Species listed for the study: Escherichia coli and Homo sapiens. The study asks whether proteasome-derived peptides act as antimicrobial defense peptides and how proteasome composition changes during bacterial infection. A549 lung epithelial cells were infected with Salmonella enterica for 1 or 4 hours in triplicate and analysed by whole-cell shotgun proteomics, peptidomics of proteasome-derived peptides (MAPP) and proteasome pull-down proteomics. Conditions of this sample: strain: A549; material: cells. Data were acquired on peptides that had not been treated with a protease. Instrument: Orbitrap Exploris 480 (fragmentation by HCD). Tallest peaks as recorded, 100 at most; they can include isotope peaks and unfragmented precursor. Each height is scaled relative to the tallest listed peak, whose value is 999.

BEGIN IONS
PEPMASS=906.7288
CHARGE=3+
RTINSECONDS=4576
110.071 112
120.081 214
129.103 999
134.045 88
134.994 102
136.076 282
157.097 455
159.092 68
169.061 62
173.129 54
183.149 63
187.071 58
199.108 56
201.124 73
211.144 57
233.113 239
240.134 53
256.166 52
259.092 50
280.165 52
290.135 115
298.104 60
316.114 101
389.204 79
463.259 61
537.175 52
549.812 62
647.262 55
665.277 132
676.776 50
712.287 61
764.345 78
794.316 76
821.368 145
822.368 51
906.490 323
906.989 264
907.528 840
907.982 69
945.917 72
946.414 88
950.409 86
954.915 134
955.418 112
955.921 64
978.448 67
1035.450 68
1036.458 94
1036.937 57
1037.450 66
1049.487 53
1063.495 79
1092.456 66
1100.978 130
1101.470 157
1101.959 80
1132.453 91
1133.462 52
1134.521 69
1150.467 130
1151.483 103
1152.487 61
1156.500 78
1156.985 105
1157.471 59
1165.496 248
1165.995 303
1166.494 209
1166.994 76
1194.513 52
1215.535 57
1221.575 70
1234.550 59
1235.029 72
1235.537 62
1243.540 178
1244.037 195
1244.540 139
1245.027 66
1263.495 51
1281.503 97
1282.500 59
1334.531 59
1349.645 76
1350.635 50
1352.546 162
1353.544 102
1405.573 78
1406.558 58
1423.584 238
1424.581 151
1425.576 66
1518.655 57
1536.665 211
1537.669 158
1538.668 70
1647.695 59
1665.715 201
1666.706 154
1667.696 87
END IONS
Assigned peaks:
  134.045 y1
  233.113 y2
  290.135 y3
  389.204 y4
  187.071 b2
  316.114 b3
  1150.467 b10
  1281.503 b11
  1352.546 b12
  676.776 b12²⁺
  1423.584 b13
  1536.665 b14
  1665.715 b15
  954.915 b17²⁺
  1036.458 b18²⁺
  1100.978 b19²⁺
  1165.496 b20²⁺
  1243.540 b22²⁺
  169.061 b2-H2O
  298.104 b3-H2O
  1132.453 b10-H2O
  1263.495 b11-H2O
  1334.531 b12-H2O
  1405.573 b13-H2O
  1406.558 b13-NH3
  1518.655 b14-H2O
  1647.695 b15-H2O
  945.917 b17-H2O²⁺
  1092.456 b19-NH3²⁺
  1156.985 b20-NH3²⁺
  1235.029 b22-NH3²⁺
  129.103 int(VG-CO)
  157.097 int(VG)
  256.166 int(AAL)
  259.092 int(EE)
  120.081 imm. F
  136.076 imm. Y
  946.414 b17-H2O²⁺+i
  955.418 b17²⁺+i
  955.921 b17²⁺+2i
  1133.462 b10-H2O+i
  1165.995 b20²⁺+i
  1166.494 b20²⁺+2i
  1166.994 b20²⁺+3i
  1235.537 b22-NH3²⁺+i
  1244.037 b22²⁺+i
  1244.540 b22²⁺+2i
  1282.500 b11+i
  1353.544 b12+i
  1424.581 b13+i
  1425.576 b13+2i
  1537.669 b14+i
  1538.668 b14+2i
  1666.706 b15+i
  1667.696 b15+2i
Top candidate: EGEFSEAREDMAALEKDYEEVGVD
How sure: confident
Chemical formula: C114H172N28O47S
Cleavages seen: 15 of 23
Observed mass: 2717.165 Da
Stretches of unproven order: E1-G2, F4-D10, K16-D17